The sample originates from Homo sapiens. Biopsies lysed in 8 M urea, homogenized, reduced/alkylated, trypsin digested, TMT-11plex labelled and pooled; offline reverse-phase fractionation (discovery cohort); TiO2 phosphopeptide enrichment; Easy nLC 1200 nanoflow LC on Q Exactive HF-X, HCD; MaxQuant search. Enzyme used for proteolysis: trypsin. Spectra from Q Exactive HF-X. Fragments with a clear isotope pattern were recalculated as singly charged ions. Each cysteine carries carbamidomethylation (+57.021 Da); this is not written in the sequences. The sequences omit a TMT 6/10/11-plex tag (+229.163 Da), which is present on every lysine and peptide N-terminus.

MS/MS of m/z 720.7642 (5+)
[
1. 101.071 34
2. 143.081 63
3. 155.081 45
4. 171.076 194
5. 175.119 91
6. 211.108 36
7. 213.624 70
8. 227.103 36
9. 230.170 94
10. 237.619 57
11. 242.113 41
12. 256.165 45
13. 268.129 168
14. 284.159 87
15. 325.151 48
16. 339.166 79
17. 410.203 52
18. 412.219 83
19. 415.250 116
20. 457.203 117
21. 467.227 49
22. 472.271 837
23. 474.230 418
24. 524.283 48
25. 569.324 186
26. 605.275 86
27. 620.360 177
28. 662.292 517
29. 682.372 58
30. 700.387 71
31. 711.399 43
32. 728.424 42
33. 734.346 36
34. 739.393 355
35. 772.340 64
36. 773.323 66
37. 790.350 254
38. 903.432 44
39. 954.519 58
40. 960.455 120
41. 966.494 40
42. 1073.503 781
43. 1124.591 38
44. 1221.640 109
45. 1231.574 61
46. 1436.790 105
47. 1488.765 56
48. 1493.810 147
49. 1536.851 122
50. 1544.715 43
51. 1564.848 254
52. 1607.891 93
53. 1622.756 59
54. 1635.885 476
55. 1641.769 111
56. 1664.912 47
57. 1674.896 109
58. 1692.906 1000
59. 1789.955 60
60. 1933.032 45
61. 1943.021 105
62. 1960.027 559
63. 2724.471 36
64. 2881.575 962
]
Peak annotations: [(101.071, "imm. Q"), (143.081, "internal AA"), (155.081, "internal GP"), (171.076, "internal P[+15.9949]G"), (175.119, "y1"), (211.108, "internal PP[+15.9949]"), (227.103, "internal PE"), (230.170, "whole tag"), (237.619, "y4++"), (242.113, "internal P[+15.9949]GA"), (268.129, "internal GPP[+15.9949]"), (284.159, "internal P[+15.9949]GL"), (325.151, "internal GPP[+15.9949]G"), (339.166, "internal AGPP[+15.9949]"), (410.203, "internal PP[+15.9949]GAA"), (412.219, "internal P[+15.9949]GLQ"), (415.250, "b3"), (457.203, "y4-NH3"), (467.227, "internal PP[+15.9949]GAAG"), (472.271, "b4"), (474.230, "y4"), (569.324, "b5"), (605.275, "y5"), (662.292, "y6"), (682.372, "b6"), (711.399, "a7"), (739.393, "b7"), (772.340, "y7-H2O"), (773.323, "y7-NH3"), (790.350, "y7"), (903.432, "y8"), (960.455, "y9"), (1073.503, "y10"), (1231.574, "y12"), (1436.790, "b12"), (1493.810, "b13"), (1536.851, "a14"), (1564.848, "b14"), (1607.891, "a15"), (1622.756, "y17-H2O"), (1635.885, "b15"), (1664.912, "a16"), (1674.896, "b16-H2O"), (1692.906, "b16"), (1789.955, "b17"), (1960.027, "b19")]
Candidates: {"GGAGPP[+15.9949]GPEGGKGAAGPP[+15.9949]GPP[+15.9949]GAAGTP[+15.9949]GLQGMP[+15.9949]GER": "fair, 70%"}
Measured neutral mass: 3598.785 Da